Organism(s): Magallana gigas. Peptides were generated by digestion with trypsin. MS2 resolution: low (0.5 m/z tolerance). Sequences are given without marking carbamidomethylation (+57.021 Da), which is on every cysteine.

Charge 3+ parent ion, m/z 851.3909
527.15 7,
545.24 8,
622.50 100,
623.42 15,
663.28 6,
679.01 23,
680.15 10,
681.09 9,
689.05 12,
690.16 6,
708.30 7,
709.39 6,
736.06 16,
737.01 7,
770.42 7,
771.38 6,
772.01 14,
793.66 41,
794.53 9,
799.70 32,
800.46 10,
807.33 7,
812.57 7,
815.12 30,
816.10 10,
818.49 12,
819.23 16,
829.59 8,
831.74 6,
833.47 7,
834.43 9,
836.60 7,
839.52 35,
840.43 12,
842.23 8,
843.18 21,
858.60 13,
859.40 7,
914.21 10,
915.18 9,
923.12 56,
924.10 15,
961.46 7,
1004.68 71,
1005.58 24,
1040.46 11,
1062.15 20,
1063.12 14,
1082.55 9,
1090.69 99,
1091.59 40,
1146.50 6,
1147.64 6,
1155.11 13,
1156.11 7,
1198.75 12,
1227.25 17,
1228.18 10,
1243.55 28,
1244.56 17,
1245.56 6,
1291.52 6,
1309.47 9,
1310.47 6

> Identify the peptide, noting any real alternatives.
- VGSEGDYESSANLPGQDHTYQGLK [0.99]

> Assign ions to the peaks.
961.46: y8, 1243.55: y11, 622.50: y11^2, 679.01: y12^2, 736.06: y13^2, 815.12: y15^2, 858.60: y16^2, 923.12: y17^2, 1004.68: y18^2, 1062.15: y19^2, 1090.69: y20^2, 1155.11: y21^2, 770.42: y21^3, 1198.75: y22^2, 799.70: y22^3, 1227.25: y23^2, 818.49: y23^3, 545.24: b6, 708.30: b7, 1082.55: b11, 1309.47: b13, 527.15: b6-H2O, 819.23: b8-H2O, 1291.52: b13-H2O, 1244.56: y11 13C, 1310.47: b13 13C

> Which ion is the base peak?
Ion: y11^2. m/z: 622.50. Corresponds to the last 11 residues (PGQDHTYQGLK), charge 2+.

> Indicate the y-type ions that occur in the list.
y8, y11, y12, y13, y15, y16, y17, y18, y19, y20, y21, y22 and y23.

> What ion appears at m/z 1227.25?
The peak at m/z 1227.25 is y23^2: the last 23 residues (GSEGDYESSANLPGQDHTYQGLK), charge 2+.